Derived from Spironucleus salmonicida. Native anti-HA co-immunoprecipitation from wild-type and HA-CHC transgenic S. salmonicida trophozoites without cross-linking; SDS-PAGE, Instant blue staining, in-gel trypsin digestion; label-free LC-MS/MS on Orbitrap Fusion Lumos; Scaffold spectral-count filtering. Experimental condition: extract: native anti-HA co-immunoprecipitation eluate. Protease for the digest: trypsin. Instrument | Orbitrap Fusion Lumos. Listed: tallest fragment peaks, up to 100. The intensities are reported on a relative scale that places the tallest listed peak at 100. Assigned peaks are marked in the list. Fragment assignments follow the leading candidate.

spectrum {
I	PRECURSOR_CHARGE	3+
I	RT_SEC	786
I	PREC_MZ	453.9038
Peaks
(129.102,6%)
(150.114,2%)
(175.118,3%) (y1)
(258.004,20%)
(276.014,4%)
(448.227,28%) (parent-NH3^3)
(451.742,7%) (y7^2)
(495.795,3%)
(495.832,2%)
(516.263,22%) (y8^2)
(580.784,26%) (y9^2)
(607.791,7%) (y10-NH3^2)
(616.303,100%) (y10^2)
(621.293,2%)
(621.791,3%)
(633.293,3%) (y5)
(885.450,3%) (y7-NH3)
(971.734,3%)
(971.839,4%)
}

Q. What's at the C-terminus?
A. Residue: arginine (R).

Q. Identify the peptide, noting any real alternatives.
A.
#1 KAEERLNSQER - 0.99

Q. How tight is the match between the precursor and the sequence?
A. Compared with the calculated m/z (453.9040), the error amounts to -0.5 ppm.

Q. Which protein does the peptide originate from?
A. Uncharacterized protein (SS50377_15577, V6LIY6), residues 664 to 674.